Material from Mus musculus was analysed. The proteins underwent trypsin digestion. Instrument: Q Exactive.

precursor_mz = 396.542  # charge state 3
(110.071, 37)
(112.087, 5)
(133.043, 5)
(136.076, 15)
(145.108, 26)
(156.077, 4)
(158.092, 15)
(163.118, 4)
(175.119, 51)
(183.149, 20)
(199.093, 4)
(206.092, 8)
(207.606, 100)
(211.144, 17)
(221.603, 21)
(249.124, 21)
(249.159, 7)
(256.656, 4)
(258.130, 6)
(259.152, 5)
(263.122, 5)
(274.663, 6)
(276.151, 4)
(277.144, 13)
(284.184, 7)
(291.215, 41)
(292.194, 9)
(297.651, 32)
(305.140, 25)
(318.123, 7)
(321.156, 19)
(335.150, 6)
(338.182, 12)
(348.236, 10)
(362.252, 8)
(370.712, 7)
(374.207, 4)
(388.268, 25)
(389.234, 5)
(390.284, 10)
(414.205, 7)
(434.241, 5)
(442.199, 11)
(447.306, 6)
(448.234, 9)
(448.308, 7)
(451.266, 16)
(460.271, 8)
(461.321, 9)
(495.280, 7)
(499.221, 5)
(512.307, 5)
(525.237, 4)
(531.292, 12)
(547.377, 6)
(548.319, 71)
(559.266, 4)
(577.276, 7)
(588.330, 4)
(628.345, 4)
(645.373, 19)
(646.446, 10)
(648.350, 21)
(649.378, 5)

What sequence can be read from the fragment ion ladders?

Precursor record: m/z 396.542 | charge 3+ | neutral mass 1186.604 Da.

y series read C-terminus first; origin at water plus a proton (19.018):
y1 175.119: +156.101 = R
y2 338.182: +163.063 = Y
y3 451.266: +113.084 = L/I
y4 548.319: +97.053 = P
y5 645.373: +97.054 = P
Taking the last y ion from MH+ leaves 542.24 = an unread stretch

b series, read from the N-terminus, beginning at a proton (1.007):
b1 305.140: +304.133 = C(+57.02) with the terminal +144.10
b2 442.199: +137.059 = H

Joining the ladders at b 442.199 and y 645.373: 101.05 = T

Peptide matched to the spectrum: (itraq4)-C(cam)HTPPLYR, computed mass 1186.604 Da. The steps do not tell L from I, so the letters chosen there are not shown by the ladders.

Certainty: 99%
Fragment ions: 548.319: y4; 175.119: y1; 110.071: immonium H; 145.108: cleaved tag; 305.140: b1; 221.603: b2++; 183.149: internal-PL-CO; 321.156: y2-NH3; 645.373: y5; 211.144: internal-PL; 451.266: y3; 136.076: immonium Y; 158.092: y1-NH3; 277.144: a1; 338.182: y2; 531.292: y4-NH3; 442.199: b2; 414.205: a2; 274.663: y4++; 133.043: immonium C(cam); 263.122: b3-H2O++; 434.241: y3-NH3; 112.087: immonium R-NH3; 525.237: b3-H2O; 374.207: internal-PLY; 628.345: y5-NH3